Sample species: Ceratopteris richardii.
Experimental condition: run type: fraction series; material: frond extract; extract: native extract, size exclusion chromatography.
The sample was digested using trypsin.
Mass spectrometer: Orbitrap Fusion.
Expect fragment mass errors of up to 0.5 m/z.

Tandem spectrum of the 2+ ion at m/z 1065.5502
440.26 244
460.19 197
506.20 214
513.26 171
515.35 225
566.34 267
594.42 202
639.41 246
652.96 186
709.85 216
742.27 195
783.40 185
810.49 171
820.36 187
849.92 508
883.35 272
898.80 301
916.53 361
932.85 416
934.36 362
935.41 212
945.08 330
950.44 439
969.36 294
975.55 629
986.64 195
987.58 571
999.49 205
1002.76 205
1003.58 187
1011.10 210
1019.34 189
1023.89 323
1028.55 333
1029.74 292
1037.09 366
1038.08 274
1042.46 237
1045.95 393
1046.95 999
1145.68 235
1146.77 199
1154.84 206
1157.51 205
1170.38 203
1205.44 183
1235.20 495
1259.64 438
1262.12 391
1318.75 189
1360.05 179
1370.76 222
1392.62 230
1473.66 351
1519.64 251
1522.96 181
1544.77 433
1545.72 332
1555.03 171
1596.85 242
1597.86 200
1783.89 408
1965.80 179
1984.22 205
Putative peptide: SNLSLAADVNSAADLLDIAEK - 0.99
Modifications: none | Calculated mass: 2129.0852 Da | Precursor error: +0.3 ppm | Intensity explained: 23% | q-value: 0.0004 | Source protein: Uridine 5'-monophosphate synthase (KP509_27G060200, A0A8T2RIA9) | Location: 242-262 | Precursor neutral mass: 2129.086 Da
Matched peaks: 460.19 = y(4), 515.35 = b(5), 639.41 = b(7)-H2O, 783.40 = y(7)-H2O, 916.53 = y(8), 987.58 = y(9), 1145.68 = y(11), 1146.77 = y(11) iso1, 1259.64 = y(12), 1473.66 = y(14), 1544.77 = y(15), 1545.72 = y(15) iso1, 1783.89 = b(18)